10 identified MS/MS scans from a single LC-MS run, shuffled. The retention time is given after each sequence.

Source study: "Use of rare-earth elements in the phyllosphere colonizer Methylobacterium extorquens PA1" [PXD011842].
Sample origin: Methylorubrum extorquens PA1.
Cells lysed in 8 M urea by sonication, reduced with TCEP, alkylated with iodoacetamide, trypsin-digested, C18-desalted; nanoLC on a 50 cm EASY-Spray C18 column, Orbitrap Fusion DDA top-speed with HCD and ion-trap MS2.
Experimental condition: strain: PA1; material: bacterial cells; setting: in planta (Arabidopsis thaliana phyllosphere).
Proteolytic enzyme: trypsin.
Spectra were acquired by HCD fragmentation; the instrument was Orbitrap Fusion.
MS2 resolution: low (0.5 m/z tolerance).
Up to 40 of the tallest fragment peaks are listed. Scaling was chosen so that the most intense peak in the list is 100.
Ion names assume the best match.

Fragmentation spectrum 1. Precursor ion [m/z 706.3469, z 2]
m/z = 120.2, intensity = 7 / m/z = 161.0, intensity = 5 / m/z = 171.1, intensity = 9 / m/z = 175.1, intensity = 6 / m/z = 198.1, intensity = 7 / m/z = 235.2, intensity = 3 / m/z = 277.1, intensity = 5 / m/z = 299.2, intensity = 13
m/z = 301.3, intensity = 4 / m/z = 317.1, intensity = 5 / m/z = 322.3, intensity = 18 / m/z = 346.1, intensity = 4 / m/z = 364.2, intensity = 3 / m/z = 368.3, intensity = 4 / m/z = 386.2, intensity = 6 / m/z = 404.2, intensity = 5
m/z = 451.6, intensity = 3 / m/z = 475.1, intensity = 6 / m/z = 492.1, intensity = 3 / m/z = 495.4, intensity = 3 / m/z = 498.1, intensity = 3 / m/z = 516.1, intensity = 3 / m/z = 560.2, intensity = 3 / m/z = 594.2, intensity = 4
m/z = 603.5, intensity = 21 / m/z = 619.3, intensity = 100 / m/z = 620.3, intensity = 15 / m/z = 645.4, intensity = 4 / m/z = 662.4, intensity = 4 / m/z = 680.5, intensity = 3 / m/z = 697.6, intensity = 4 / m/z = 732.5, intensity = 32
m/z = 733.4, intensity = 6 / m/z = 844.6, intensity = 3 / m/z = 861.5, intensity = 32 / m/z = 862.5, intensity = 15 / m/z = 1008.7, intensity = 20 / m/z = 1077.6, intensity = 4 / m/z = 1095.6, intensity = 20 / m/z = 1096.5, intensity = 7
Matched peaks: {"175.1": "y1 +R", "322.3": "y2 +F", "619.3": "y5 +PAE", "732.5": "y6 +I", "861.5": "y7 +E", "1008.7": "y8 +F", "1095.6": "y9 +S", "317.1": "b3 +STQ", "404.2": "b4 +S", "1077.6": "y9-H2O", "603.5": "y10-H2O²⁺", "171.1": "b2-H2O", "299.2": "b3-H2O", "386.2": "b4-H2O", "662.4": "b6-H2O", "161.0": "a2", "697.6": "p-H2O²⁺", "120.2": "imm. F", "620.3": "y5 M+1", "733.4": "y6 M+1", "862.5": "y7 M+1", "1096.5": "y9 M+1"}
Proposed peptide: STQSFEIPAEFR
Estimated probability: 0.99
Recorded at 66.6 min

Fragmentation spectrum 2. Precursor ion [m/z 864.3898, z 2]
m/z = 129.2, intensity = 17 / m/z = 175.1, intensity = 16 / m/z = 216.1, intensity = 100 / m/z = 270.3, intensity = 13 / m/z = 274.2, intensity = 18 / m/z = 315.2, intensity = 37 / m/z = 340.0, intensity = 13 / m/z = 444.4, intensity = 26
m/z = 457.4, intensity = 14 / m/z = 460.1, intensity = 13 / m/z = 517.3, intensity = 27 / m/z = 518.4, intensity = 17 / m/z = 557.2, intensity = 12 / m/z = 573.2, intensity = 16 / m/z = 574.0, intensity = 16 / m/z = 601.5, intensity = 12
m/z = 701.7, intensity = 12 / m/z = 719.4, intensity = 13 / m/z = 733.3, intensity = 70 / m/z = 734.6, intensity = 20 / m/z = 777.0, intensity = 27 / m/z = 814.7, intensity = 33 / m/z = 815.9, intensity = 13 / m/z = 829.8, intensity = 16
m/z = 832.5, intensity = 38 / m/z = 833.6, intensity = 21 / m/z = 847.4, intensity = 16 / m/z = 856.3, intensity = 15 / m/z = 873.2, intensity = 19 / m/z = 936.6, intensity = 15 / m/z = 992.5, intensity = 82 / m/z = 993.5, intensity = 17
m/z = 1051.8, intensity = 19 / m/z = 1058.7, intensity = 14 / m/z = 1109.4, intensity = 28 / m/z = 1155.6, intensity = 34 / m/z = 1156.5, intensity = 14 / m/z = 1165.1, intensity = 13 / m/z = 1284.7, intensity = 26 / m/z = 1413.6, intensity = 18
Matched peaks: {"175.1": "y1 +R", "274.2": "y2 +V", "460.1": "y3 +W", "517.3": "y4 +G", "733.3": "y6 +SE", "832.5": "y7 +V", "992.5": "y8 +C[+57.0215]", "1155.6": "y9 +Y", "1284.7": "y10 +E", "1413.6": "y11 +E", "216.1": "b2 +TN", "315.2": "b3 +V", "444.4": "b4 +E", "573.2": "b5 +E", "719.4": "b6-NH3", "833.6": "y7 M+1", "993.5": "y8 M+1", "1156.5": "y9 M+1"}
Proposed peptide: TNVEEYC[+57.0215]VSEGWVR
Estimated probability: 0.99
Recorded at 59.7 min

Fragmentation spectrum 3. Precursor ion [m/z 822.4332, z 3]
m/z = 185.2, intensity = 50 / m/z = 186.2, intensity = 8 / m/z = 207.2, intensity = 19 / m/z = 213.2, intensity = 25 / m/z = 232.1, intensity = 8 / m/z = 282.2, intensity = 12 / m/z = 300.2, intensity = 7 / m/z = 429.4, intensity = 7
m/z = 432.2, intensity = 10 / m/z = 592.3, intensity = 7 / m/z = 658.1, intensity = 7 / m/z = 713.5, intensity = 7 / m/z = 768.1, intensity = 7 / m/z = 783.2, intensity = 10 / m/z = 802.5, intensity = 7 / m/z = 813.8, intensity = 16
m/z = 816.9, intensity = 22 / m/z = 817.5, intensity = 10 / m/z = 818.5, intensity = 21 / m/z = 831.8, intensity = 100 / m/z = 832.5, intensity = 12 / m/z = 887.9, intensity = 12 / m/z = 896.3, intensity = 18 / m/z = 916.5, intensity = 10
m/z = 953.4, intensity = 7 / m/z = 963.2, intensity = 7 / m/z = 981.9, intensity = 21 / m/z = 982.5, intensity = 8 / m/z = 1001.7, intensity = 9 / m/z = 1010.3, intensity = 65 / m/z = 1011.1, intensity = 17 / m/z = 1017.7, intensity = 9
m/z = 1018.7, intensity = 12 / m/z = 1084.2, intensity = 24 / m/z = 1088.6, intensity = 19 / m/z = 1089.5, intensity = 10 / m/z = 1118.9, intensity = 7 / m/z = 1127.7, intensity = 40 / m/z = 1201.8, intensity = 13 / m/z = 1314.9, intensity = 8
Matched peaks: {"232.1": "y2 +GR", "432.2": "y4 +SI", "916.5": "y8", "1088.6": "y10 +AT", "1201.8": "y11 +L", "1314.9": "y12 +L", "658.1": "y12²⁺", "783.2": "y14²⁺ +SY", "831.8": "y15²⁺ +P", "896.3": "y16²⁺ +E", "953.4": "y17²⁺ +N", "1010.3": "y19²⁺ +GG", "213.2": "b2 +LV", "300.2": "b3 +S", "282.2": "b3-H2O", "429.4": "b4-H2O", "185.2": "a2", "981.9": "y18²⁺ or b18²⁺", "1017.7": "y9 or b19²⁺", "816.9": "p-H2O³⁺", "1089.5": "y10 M+1"}
Proposed peptide: LVSFGGNEPSYLLATHYLASIGR
Estimated probability: 0.99
Recorded at 89.5 min

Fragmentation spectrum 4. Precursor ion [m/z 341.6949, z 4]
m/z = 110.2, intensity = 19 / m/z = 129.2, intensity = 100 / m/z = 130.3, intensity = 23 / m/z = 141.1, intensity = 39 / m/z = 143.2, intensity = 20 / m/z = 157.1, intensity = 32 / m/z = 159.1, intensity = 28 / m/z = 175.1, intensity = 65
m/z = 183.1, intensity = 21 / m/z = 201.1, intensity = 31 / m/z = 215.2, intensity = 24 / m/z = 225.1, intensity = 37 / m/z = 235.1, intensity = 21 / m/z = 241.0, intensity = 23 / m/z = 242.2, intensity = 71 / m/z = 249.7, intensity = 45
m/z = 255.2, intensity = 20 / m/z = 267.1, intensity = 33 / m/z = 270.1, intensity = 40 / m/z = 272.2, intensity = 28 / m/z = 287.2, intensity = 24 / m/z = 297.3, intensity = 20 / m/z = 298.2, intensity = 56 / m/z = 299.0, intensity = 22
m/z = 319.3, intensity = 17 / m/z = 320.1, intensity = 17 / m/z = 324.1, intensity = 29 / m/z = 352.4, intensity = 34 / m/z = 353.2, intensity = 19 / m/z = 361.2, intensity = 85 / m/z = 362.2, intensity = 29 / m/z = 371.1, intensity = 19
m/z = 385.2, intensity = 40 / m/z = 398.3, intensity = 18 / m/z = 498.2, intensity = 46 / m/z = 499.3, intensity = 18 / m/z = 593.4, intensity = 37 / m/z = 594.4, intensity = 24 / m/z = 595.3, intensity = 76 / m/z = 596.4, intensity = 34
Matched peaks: {"175.1": "y1 +R", "361.2": "y2 +W", "498.2": "y3 +H", "249.7": "y3²⁺", "595.3": "y4 +P", "298.2": "y4²⁺", "270.1": "b2 +RL", "398.3": "b3 +K", "385.2": "b6²⁺ +EEL", "157.1": "y1-H2O", "242.2": "a2", "110.2": "imm. H", "159.1": "imm. W", "362.2": "y2 M+1", "499.3": "y3 M+1", "596.4": "y4 M+1"}
Proposed peptide: RLKEELPHWR
Estimated probability: 0.99
Recorded at 28.2 min

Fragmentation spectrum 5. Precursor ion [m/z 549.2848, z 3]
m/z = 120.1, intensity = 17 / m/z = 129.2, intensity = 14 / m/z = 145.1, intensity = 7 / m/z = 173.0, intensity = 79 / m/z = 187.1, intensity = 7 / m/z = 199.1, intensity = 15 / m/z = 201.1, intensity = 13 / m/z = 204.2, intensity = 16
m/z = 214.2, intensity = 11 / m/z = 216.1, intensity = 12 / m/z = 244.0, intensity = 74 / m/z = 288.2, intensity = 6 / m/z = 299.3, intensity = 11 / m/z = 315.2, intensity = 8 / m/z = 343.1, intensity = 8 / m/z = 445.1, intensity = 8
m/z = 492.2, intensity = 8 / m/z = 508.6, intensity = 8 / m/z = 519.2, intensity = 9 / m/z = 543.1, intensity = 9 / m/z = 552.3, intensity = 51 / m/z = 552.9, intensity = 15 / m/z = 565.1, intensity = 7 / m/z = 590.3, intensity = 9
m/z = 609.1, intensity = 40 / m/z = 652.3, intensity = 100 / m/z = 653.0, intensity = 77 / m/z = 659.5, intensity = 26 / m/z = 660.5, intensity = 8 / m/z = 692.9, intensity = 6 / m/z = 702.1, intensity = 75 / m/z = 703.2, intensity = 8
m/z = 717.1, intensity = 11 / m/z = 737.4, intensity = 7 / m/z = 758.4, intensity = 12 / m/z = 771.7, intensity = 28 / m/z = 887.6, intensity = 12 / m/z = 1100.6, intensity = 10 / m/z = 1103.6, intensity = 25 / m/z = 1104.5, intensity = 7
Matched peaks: {"204.2": "y2 +GK", "659.5": "y6", "758.4": "y7 +V", "887.6": "y8 +E", "1103.6": "y10 +SE", "552.3": "y10²⁺", "609.1": "y11²⁺ +I", "652.3": "y12²⁺ +S", "702.1": "y13²⁺ +V", "737.4": "y14²⁺ +A", "492.2": "y14³⁺", "173.0": "b2 +DG", "244.0": "b3 +A", "343.1": "b4 +V", "445.1": "b9²⁺", "187.1": "y2-NH3", "692.9": "y13-H2O²⁺", "145.1": "a2", "216.1": "a3", "315.2": "y3-H2O or a4", "660.5": "y6 M+1", "1104.5": "y10 M+1"}
Proposed peptide: DGAVSISEEVGRLEGK
Estimated probability: 0.99
Recorded at 62.6 min

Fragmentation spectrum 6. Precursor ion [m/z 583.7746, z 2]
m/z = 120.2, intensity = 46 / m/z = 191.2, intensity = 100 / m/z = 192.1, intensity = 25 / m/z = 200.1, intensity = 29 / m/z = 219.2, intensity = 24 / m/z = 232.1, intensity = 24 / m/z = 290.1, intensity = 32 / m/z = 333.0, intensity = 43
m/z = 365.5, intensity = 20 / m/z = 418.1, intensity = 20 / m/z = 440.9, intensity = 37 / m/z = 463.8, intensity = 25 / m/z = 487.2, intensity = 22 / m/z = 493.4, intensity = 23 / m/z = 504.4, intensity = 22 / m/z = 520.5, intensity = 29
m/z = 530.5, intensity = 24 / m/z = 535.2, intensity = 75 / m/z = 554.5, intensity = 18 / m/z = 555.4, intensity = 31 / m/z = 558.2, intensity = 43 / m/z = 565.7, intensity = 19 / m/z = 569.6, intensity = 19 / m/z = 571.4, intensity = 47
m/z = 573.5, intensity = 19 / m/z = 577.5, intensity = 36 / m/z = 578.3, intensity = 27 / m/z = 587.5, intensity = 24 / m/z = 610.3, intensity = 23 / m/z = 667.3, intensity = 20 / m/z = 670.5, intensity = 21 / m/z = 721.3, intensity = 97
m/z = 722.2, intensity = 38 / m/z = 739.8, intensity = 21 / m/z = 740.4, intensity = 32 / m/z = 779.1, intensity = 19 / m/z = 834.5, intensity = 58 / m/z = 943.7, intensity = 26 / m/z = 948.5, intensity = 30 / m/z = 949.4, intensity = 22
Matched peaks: {"290.1": "y2 +DR", "535.2": "y4 +NM", "721.3": "y5 +W", "834.5": "y6 +L", "948.5": "y7 +N", "219.2": "b2 +AF", "333.0": "b3 +N", "191.2": "a2", "120.2": "imm. F", "722.2": "y5 M+1", "949.4": "y7 M+1"}
Proposed peptide: AFNLWNMDR
Estimated probability: 0.99
Recorded at 70.9 min

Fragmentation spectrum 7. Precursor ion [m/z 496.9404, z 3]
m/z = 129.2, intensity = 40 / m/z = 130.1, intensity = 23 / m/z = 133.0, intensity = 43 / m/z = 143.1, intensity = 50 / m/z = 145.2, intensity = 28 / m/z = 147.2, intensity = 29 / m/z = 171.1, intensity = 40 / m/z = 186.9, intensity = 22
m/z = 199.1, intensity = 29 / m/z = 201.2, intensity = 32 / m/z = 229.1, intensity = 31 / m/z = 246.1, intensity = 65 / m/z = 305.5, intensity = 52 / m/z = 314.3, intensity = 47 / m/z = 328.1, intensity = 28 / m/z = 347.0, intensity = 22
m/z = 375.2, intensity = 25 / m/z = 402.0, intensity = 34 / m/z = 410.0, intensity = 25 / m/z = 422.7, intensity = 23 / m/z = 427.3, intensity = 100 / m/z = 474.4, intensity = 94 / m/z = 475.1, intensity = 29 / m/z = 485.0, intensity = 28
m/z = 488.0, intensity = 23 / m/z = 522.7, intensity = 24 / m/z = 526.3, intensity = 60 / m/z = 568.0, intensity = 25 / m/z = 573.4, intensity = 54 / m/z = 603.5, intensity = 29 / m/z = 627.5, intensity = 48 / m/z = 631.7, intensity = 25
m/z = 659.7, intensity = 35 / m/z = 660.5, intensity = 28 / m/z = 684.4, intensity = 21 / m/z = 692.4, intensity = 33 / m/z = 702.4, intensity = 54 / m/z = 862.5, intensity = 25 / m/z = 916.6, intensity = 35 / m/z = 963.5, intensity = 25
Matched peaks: {"147.2": "y1 +K", "246.1": "y2 +V", "375.2": "y3 +E", "474.4": "y4 +V", "573.4": "y5 +V", "702.4": "y6 +E", "862.5": "y7 +C[+57.0215]", "963.5": "y8 +T", "427.3": "b4", "526.3": "b5 +V", "627.5": "b6 +T", "916.6": "b8 +C[+57.0215]E", "129.2": "y1-H2O", "684.4": "y6-H2O", "314.3": "b3 or b6²⁺"}
Proposed peptide: KGQIVTC[+57.0215]EVVEVK
Estimated probability: 0.99
Recorded at 35.1 min

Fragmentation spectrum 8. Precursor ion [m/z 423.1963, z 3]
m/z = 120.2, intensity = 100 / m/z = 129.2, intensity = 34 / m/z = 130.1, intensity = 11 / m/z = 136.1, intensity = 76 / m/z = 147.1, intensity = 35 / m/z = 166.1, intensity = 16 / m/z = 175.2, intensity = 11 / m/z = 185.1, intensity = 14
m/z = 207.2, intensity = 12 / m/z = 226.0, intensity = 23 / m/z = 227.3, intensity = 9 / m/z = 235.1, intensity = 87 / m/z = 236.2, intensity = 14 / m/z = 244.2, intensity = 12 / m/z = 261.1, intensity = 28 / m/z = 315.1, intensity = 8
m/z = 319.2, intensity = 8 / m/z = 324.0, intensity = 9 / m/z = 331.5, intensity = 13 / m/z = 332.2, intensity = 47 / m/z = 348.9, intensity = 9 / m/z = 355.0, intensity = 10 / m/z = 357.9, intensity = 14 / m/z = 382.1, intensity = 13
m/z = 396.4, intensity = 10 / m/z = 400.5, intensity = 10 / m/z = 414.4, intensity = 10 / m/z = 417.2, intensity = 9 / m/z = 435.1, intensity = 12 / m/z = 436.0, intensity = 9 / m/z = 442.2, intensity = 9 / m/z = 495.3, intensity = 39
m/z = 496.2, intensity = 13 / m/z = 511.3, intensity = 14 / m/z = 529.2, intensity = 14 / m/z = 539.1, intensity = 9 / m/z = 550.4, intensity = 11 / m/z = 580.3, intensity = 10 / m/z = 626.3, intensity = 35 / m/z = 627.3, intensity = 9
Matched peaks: {"147.1": "y1 +K", "261.1": "y2 +N", "332.2": "y3 +A", "495.3": "y4 +Y", "235.1": "b2 +PH", "382.1": "b3 +F", "511.3": "b4 +E", "626.3": "b5 +D", "244.2": "y2-NH3", "315.1": "y3-NH3", "417.2": "p-H2O³⁺", "120.2": "imm. F", "136.1": "imm. Y", "496.2": "y4 M+1", "627.3": "b5 M+1"}
Proposed peptide: PHFEDFYANK
Estimated probability: 0.99
Recorded at 39.6 min

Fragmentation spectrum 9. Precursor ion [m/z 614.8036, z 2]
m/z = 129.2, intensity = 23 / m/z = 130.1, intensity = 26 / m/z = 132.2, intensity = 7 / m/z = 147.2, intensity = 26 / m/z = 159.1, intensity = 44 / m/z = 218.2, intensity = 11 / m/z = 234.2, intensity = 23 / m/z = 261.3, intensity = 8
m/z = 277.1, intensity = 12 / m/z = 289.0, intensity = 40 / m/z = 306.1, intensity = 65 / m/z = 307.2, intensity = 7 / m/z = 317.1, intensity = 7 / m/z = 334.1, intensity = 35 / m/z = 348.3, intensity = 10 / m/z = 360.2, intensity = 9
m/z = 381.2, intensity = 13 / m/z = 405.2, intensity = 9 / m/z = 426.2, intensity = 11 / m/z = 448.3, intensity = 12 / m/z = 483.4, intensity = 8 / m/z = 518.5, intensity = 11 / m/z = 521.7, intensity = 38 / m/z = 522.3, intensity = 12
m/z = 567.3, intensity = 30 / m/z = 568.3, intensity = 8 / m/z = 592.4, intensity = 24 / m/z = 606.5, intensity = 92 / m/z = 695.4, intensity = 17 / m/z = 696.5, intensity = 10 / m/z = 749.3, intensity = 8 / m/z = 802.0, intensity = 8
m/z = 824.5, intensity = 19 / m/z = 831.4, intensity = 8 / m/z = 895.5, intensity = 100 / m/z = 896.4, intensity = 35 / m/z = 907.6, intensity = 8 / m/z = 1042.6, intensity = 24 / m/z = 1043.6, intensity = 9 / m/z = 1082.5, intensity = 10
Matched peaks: {"147.2": "y1 +K", "218.2": "y2 +A", "381.2": "y3 +Y", "567.3": "y5 +GE", "695.4": "y6 +K", "348.3": "y6²⁺", "824.5": "y7 +E", "895.5": "y8 +A", "448.3": "y8²⁺", "1042.6": "y9 +F", "521.7": "y9²⁺", "334.1": "b2 +WF", "405.2": "b3 +A", "360.2": "b6²⁺ +EKG", "1082.5": "b9 +EYA", "129.2": "y1-H2O", "130.1": "y1-NH3", "317.1": "b2-NH3", "831.4": "b7-NH3", "306.1": "a2", "568.3": "y5 M+1", "896.4": "y8 M+1", "1043.6": "y9 M+1"}
Proposed peptide: WFAEKGEYAK
Estimated probability: 0.99
Recorded at 29.4 min

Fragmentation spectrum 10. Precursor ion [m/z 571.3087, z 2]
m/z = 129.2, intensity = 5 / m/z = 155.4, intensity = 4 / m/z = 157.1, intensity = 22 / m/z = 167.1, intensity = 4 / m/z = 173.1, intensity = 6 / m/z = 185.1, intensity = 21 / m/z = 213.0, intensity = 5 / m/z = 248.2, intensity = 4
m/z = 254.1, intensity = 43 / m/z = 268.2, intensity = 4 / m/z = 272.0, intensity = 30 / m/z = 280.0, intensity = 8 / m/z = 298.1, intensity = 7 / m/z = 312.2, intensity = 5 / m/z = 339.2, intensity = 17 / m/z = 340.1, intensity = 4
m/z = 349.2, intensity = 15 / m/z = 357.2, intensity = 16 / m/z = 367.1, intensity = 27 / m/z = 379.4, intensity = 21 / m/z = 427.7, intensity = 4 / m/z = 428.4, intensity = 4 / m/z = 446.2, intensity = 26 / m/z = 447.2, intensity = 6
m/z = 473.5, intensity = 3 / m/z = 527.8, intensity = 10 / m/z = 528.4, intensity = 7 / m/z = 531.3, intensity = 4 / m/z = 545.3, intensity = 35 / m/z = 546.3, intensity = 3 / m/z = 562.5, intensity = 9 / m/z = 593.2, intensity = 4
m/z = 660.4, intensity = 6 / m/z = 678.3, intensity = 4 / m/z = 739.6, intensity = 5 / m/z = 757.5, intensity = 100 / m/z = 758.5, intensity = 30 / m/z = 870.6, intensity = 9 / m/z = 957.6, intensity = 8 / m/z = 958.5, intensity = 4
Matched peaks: {"248.2": "y2 +TK", "349.2": "y3 +T", "446.2": "y4 +P", "545.3": "y5 +V", "660.4": "y6 +D", "757.5": "y7 +P", "379.4": "y7²⁺", "870.6": "y8 +L", "957.6": "y9 +S", "527.8": "y10²⁺ +P", "185.1": "b2 +SP", "272.0": "b3 +S", "129.2": "y1-H2O", "428.4": "y4-H2O", "167.1": "b2-H2O", "254.1": "b3-H2O", "367.1": "b4-H2O", "678.3": "b7-H2O", "157.1": "a2", "357.2": "a4", "562.5": "p-H2O²⁺", "447.2": "y4 M+1", "546.3": "y5 M+1", "758.5": "y7 M+1", "958.5": "y9 M+1"}
Proposed peptide: SPSLPDVPTTK
Estimated probability: 0.99
Recorded at 44.2 min